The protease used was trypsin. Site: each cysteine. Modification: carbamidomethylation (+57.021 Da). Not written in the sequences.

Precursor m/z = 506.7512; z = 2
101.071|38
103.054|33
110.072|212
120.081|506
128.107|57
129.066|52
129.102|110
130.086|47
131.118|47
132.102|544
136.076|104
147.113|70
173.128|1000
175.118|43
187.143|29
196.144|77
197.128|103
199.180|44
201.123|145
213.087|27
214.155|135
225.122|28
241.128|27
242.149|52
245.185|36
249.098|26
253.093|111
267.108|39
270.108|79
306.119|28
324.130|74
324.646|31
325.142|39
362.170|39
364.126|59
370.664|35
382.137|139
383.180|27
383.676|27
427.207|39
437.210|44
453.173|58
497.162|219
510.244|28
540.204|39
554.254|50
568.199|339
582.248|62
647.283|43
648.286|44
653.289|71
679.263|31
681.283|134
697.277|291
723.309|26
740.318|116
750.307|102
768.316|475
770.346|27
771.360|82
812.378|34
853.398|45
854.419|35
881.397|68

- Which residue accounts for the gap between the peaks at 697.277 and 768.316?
  The gap equals 71.039 and corresponds to alanine (A), which has a residue mass of 71.037.

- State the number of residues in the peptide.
  9 amino acid residues.

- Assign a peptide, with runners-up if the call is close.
  #1 SIDEHDAII (0.99)

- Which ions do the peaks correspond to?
  imm H (110.072); y1 (132.102); a2 (173.128); b2 (201.123); y2 (245.185); EH-H2O internal (249.098); HD internal (253.093); EH internal (267.108); HDA internal (324.130); DEH-H2O internal (364.126); DEH internal (382.137); HDAI internal (437.210); EHDA internal (453.173); DEHD internal (497.162); a5 (554.254); b5 (582.248); b6-H2O (679.263); b6 (697.277); a7 (740.318); b7-H2O (750.307); b7 (768.316); y7 (812.378); b8 (881.397)

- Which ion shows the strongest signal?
  The peak at m/z 173.128 belongs to a2, i.e. the first 2 residues (SI), charge 1+, minus CO.

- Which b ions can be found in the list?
  b2, b5, b6, b7 and b8.

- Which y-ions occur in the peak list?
  y1, y2 and y7.